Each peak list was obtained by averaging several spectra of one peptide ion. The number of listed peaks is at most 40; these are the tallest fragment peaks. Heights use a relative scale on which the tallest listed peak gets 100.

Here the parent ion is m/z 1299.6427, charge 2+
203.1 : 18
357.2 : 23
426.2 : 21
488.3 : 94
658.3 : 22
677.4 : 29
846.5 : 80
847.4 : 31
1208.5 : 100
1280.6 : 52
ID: SLSDLADSSSDLQAFSQGLSTLLDK - 60% or something unlisted - 40%
What each peak is:
- y4, 488.3
- y8, 846.5
- y11, 1208.5
- y3-H2O, 357.2
- y6-H2O, 658.3
- y8+i, 847.4

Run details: The sample originates from Zea mays. Fragmentation | HCD. Fragment masses are of low resolution, good to about 0.5 m/z.